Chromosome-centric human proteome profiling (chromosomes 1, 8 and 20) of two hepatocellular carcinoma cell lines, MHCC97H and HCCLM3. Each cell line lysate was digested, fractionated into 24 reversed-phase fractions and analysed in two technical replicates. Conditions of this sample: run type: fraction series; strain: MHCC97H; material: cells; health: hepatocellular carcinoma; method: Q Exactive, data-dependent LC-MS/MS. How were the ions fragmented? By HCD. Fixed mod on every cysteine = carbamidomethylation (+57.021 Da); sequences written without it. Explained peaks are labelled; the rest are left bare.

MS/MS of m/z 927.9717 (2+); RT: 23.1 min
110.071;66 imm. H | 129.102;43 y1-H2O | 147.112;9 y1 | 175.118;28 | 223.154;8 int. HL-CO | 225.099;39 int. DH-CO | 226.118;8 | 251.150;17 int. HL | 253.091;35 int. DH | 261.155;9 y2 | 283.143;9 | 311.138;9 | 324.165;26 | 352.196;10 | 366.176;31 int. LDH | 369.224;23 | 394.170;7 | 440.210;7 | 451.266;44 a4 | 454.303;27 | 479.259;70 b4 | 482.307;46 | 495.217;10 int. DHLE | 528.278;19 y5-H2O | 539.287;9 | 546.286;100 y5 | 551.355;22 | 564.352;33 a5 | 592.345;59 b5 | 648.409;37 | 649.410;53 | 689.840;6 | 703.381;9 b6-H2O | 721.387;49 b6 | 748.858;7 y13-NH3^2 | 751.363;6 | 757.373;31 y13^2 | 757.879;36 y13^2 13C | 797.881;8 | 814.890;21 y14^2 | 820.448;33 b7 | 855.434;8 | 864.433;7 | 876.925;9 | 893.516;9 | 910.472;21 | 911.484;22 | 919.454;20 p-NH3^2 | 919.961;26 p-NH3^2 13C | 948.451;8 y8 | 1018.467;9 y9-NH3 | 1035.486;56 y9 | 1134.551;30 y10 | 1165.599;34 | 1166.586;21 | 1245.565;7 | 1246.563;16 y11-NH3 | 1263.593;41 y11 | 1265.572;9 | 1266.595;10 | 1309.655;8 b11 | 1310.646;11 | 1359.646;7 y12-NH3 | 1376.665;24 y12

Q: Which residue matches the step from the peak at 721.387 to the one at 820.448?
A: Observed 99.061, residue mass 99.068, matched to valine (V).

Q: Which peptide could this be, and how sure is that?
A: ILDHLEVSCNKPSTNK (0.99)

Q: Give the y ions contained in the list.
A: y1, y2, y5, y8, y9, y10, y11, y12, y13 and y14.

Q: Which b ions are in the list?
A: b4, b5, b6, b7 and b11.

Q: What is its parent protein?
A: HAUS augmin-like complex subunit 6 (HAUS6, Q7Z4H7), residues 735 to 750.